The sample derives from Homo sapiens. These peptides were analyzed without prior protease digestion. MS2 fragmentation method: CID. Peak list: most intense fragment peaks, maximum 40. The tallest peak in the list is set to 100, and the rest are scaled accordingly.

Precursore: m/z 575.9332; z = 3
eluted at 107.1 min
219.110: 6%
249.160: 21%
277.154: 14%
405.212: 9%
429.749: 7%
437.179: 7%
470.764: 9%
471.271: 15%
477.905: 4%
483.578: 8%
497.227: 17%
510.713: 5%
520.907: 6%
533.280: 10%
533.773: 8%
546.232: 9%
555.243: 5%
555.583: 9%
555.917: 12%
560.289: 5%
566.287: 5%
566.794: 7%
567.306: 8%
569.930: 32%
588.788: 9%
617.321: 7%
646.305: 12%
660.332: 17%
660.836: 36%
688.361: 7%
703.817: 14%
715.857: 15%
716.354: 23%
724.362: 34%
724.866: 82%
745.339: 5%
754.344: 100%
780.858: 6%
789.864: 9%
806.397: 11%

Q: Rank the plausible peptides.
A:
1) FATDDGFHFAGDGKLGA (confidence 99%)

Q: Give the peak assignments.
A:
y15(2+): 754.344
precursor-H2O(3+): 569.930
y14(2+): 703.817
y13(2+): 646.305
y12(2+): 588.788
b10-H2O(2+): 546.232
y16(2+): 789.864
b8-H2O(2+): 437.179
y8: 688.361
y7: 617.321
y16-H2O(2+): 780.858
b2: 219.110
b10(2+): 555.243
y15-H2O(2+): 745.339
b9-H2O(2+): 510.713
y11(2+): 560.289

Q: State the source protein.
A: Integrin beta-2 (ITGB2, P05107), residues 261 to 277.

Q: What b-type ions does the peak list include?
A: b2 and b10.

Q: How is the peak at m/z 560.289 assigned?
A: You are looking at y11(2+) at m/z 560.289, which corresponds to the last 11 residues (FHFAGDGKLGA), charge 2+.

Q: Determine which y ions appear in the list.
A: y7, y8, y11, y12, y13, y14, y15 and y16.